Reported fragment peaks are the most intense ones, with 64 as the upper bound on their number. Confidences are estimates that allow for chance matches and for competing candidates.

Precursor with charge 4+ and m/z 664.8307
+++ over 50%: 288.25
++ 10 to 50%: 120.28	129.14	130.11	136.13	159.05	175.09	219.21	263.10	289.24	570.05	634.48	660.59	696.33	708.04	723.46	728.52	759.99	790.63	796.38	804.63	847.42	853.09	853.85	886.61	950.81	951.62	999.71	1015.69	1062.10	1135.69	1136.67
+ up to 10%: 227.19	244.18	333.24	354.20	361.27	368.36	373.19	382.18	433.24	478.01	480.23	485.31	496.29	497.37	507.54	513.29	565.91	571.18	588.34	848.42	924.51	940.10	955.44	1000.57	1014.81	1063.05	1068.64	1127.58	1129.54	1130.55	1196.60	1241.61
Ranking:
- VFDEHKEEDLFELSHRLEDIR (prob. 0.99)
Modifications: none
Formula: C117H178N32O39
Theoretical neutral mass: 2655.2929 Da
Species: Homo sapiens
Assigned peaks: 120.28 is immonium F, 175.09 is y1, 219.21 is a2, 288.25 is y2, 513.29 is y8++, 570.05 is y9++, 634.48 is y10++ or y15+++, 660.59 is precursor-H2O++++, 708.04 is y11++, 759.99 is b12++, 790.63 is b19+++, 853.09 is y20+++, 886.61 is y14++, 950.81 is y15++, 1127.58 is b18++, 1129.54 is b9, 1196.60 is y19-H2O++, 1241.61 is b20++

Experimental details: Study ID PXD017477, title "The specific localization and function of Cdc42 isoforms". organism=Homo sapiens. Recorded for this sample: strain: HEK; material: cell lysate; extract: GFP-Trap immunoprecipitation, on-bead trypsin/LysC digest; time: 2 days after transfection. The protease here was trypsin. MS2 spectra: HCD, acquired on Orbitrap Fusion. Expect fragment mass errors of up to 0.5 m/z.